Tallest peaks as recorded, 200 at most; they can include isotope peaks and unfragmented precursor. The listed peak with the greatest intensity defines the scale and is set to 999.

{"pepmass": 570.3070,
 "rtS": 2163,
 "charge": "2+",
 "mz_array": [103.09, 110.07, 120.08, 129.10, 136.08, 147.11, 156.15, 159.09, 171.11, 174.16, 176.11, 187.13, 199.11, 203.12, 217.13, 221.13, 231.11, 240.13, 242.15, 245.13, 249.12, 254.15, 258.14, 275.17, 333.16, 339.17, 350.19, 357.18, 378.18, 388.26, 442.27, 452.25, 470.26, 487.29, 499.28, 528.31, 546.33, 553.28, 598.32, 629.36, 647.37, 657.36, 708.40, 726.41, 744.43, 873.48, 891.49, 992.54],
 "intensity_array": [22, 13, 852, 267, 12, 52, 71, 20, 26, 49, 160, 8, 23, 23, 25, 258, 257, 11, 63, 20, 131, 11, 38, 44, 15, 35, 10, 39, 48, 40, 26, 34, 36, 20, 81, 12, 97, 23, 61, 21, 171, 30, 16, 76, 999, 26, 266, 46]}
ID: FTFPTGTLQK (confident)
Formula: C54H82N12O15 | Calculated monoisotopic mass: 1138.6023 Da | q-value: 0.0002 | Measured neutral mass: 1138.599 Da | Order not shown by the fragments: G6-T7
Peaks accounted for:
| m/z | ion |
|---|---|
| 744.43 | y7 |
| 120.08 | immonium F |
| 129.10 | y1-18 |
| 891.49 | y8 |
| 221.13 | a2 |
| 231.11 | b2-18 |
| 647.37 | y6 |
| 249.12 | b2 |
| 546.33 | y5 |
| 726.41 | y7-18 |
| 242.15 | internal LQ |
| 598.32 | internal PTGTLQ |
| 147.11 | y1 |
| 378.18 | b3-18 |
| 992.54 | y9 |
| 275.17 | y2 |
| 388.26 | y3 |
| 357.18 | internal PTGT |
| 258.14 | y2-17 |
| 470.26 | internal PTGTL |
| 873.48 | y8-18 |
| 217.13 | internal FP-28 |
| 629.36 | y6-18 |
| 245.13 | internal FP |
| 528.31 | y5-18 |

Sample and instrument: The protease here was trypsin.